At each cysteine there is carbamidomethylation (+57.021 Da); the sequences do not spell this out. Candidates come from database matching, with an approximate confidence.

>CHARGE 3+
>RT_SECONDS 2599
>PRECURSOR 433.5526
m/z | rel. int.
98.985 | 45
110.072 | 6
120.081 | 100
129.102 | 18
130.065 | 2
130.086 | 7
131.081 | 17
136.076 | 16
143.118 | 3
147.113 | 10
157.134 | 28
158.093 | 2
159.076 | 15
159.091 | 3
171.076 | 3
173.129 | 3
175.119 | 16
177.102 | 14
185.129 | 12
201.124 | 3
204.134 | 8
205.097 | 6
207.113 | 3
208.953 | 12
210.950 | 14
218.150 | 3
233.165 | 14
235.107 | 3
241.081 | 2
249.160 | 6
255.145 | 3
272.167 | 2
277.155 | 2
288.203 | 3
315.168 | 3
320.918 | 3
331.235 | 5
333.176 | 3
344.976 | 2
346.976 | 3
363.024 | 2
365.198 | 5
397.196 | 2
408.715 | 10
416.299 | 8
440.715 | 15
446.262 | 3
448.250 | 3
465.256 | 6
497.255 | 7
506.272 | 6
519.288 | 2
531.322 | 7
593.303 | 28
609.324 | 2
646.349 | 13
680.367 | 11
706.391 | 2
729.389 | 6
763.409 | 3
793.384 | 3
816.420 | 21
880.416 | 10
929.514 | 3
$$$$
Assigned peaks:
175.119: y1
288.203: y2
416.299: y3
531.322: y4
646.349: y5
793.384: y6
397.196: y6++
880.416: y7
440.715: y7++
497.255: y8++
159.076: b2
158.093: y1-NH3
315.168: y5-NH3++
729.389: y6-CH4SO
365.198: y6-CH4SO++
816.420: y7-CH4SO
408.715: y7-CH4SO++
465.256: y8-CH4SO++
131.081: a2
120.081: immonium F
Best match: TGFLSM(+15.99)DDKLR
ID confidence: very high, 99%
Mods: oxidation on M6
Calculated mass: 1297.6336 Da
Cleavages seen: 9 of 10
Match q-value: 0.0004
From protein: PPM-type phosphatase domain-containing protein (DPMN_093680, A0A9D4L4B5)
Organism: Dreissena polymorpha
Probably co-isolated: TGISFSPR, 2+, precursor 432.73. Ions: y4 506.272, y5 593.303, y6 706.391, y7 763.409

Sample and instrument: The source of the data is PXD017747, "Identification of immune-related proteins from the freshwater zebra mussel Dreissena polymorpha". Derived from Dreissena polymorpha. Proteins were digested with trypsin. Mass spectrometer used: Q Exactive HF.